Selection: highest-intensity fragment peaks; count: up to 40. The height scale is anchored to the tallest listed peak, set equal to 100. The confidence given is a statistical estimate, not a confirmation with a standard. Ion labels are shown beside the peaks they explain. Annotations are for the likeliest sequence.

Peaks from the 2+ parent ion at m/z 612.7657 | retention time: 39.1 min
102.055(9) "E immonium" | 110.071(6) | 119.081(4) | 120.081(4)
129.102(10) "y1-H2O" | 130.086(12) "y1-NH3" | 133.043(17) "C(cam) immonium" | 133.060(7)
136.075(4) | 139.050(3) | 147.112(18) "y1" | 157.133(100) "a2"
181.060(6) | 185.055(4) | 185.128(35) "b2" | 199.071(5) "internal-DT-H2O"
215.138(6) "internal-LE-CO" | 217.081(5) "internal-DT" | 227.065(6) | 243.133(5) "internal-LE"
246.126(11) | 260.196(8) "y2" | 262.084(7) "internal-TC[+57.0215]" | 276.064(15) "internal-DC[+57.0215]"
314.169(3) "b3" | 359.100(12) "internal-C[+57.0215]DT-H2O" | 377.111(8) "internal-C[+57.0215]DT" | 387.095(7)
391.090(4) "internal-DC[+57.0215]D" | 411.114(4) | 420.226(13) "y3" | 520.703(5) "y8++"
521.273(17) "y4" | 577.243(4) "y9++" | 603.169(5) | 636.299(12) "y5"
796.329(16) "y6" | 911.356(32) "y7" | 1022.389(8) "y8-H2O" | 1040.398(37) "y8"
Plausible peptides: {"ALEDC[+57.0215]DTC[+57.0215]IK": "high"}
Protein: Stress-induced-phosphoprotein 1 (bma-sti-1, A0A0J9Y4X1) | Protein's organism: Brugia malayi | Precursor neutral mass: 1223.517 Da | Residues the ladder does not order: none

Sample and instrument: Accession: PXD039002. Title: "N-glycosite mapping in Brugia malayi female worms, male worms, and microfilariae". Species of origin: Brugia malayi. Recorded for this sample: material: microfilariae; time: microfilariae; treatment: PNGase F deglycosylation in 18O water; extract: total tryptic peptides (no enrichment). The proteins had been digested by trypsin. Which instrument and fragmentation? Q Exactive and HCD.